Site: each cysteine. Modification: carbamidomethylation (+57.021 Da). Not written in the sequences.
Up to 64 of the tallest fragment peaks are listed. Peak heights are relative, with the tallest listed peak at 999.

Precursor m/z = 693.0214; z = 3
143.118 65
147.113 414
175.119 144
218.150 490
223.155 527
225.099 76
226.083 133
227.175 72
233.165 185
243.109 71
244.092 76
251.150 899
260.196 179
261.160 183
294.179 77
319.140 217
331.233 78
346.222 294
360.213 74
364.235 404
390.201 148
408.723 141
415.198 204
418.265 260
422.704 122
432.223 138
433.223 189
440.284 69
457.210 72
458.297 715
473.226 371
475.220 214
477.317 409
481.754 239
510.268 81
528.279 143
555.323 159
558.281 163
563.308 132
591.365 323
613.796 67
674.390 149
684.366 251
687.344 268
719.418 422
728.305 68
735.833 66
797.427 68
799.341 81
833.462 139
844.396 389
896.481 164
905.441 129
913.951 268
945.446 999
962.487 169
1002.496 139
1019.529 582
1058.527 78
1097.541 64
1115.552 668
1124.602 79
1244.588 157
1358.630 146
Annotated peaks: 945.446 (y8); 251.150 (b2); 1115.552 (y10); 1019.529 (b9); 223.155 (a2); 218.150 (y2); 719.418 (b6); 147.113 (y1); 477.317 (b4); 364.235 (b3); 844.396 (y7); 473.226 (y8(2+)); 591.365 (b5); 346.222 (b3-H2O); 913.951 (y16(2+)); 687.344 (precursor-NH3(3+)); 418.265 (y4); 684.366 (y6); 481.754 (b8(2+)); 558.281 (y10(2+)); 555.323 (y5); 1244.588 (y11); 1358.630 (y12); 408.723 (b7-NH3(2+)); 833.462 (b7); 1002.496 (b9-NH3); 226.083 (internal-NE-H2O); 905.441 (y16-NH3(2+)); 422.704 (y7(2+)); 510.268 (b9(2+)); 1058.527 (y9); 331.233 (y3); 225.099 (internal-HS); 244.092 (internal-NE); 360.213 (b6(2+)); 227.175 (internal-LL); 243.109 (internal-NQ); 613.796 (y11-H2O(2+)); 1097.541 (y10-H2O)
Top candidate: HLLLNQNEGITCEHSIAK - 0.99
Chemical formula: C88H145N27O29S | Theoretical neutral mass: 2076.0422 Da | Mass error: +0.1 ppm | Bond coverage: 16 of 17 | Measured neutral mass: 2076.042 Da

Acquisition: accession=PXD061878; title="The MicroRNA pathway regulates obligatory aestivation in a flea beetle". Biological source: Psylliodes chrysocephalus. Conditions of this sample: material: whole body, adult females (pool of 4). Digested with trypsin. Recorded with HCD fragmentation (instrument: Q Exactive).